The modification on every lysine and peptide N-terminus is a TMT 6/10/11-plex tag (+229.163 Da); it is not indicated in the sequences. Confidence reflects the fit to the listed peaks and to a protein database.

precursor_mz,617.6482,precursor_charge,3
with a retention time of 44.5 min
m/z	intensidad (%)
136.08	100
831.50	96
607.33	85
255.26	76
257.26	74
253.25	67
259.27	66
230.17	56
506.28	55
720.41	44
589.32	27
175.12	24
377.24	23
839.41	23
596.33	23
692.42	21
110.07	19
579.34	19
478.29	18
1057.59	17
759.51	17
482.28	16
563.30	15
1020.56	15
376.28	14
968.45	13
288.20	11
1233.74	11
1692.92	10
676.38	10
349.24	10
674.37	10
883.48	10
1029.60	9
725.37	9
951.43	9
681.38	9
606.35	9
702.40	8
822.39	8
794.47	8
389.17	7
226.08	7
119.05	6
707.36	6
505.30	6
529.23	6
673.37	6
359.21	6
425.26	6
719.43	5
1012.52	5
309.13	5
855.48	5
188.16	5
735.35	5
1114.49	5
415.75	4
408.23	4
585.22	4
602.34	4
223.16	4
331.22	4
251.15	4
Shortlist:
1) FQ(deam)TLYENENGHIR - 0.99
Chemical formula: C79[13C]4H124N21[15N]O26
Theoretical neutral mass: 1849.9162 Da
Explained intensity: 53%
Backbone bonds with an ion: 12 of 12
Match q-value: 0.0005
Neutral mass: 1849.923 Da
Residues whose order the peaks leave open: none
Assigned peaks: 175.12 y1 | 288.20 y2 | 425.26 y3 | 482.28 y4 | 596.33 y5 | 725.37 y6 | 839.41 y7 | 968.45 y8 | 377.24 b1 | 506.28 b2 | 607.33 b3 | 720.41 b4 | 883.48 b5 | 1012.52 b6 | 408.23 y3-NH3 | 707.36 y6-H2O | 822.39 y7-NH3 | 951.43 y8-NH3 | 1114.49 y9-NH3 | 589.32 b3-H2O | 702.40 b4-H2O | 349.24 a1 | 478.29 a2 | 579.34 a3 | 692.42 a4 | 855.48 a5 | 223.16 internal HI-CO | 251.15 internal HI | 309.13 internal NGH | 110.07 H immonium | 136.08 Y immonium | 230.17 whole tag

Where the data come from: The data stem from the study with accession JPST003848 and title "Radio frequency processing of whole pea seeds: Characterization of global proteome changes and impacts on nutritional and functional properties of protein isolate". This sample is of Lathyrus oleraceus subsp. oleraceus origin. Experimental condition: material: seed protein isolate. Peptides were produced with trypsin as the protease. Data were collected on Q Exactive.